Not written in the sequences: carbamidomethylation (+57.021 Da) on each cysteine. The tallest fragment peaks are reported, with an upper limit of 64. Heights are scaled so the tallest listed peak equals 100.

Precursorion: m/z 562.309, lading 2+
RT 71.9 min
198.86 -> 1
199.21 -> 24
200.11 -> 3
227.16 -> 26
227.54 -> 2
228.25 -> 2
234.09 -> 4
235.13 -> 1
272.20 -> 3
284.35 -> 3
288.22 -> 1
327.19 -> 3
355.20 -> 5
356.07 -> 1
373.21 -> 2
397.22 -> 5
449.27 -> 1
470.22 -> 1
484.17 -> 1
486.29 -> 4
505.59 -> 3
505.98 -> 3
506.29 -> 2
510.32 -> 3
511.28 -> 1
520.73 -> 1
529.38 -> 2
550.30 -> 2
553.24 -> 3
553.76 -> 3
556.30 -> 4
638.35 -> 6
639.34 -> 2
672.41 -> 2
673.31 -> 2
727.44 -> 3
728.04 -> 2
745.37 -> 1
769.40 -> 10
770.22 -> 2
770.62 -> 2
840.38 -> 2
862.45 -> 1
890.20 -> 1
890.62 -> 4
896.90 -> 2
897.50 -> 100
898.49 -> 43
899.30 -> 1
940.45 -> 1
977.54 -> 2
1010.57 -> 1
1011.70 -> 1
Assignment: IIGAMQLYSK
Confidence: 99%
PTMs: none
Chemical formula: C51H86N12O14S
Matched intensity: 83%
Bond coverage: 9 of 9
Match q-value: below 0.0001
Organism: Prymnesium parvum
Precursor neutral mass: 1122.603 Da
Order not shown by the fragments: none
Peak annotations: a2+ 199.21; b2+ 227.16; y2+ 234.09; b3+ 284.35; a4+ 327.19; b4+ 355.20; b4+ iso1 356.07; y3+ 397.22; b5+ 486.29; y9++ 505.98; y4+ 510.32; y4+ iso1 511.28; precursor-H2O++ 553.24; y5+ 638.35; y5+ iso1 639.34; b7+ 727.44; y6+ 769.40; y6+ iso1 770.22; y7+ 840.38; b8+ 890.62; y8+ 897.50; y8+ iso1 898.49; b9+ 977.54

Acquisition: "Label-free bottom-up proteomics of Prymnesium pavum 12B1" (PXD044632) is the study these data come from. Taxonomy: Prymnesium parvum. The sample: strain: 12B1; material: lyophilized cell pellet; extract: tryptic peptides (urea/SDS lysate). The digest was prepared with trypsin. The fragmentation method was CID, and the measurements were made on Orbitrap Fusion. MS2 resolution: low (0.5 m/z tolerance).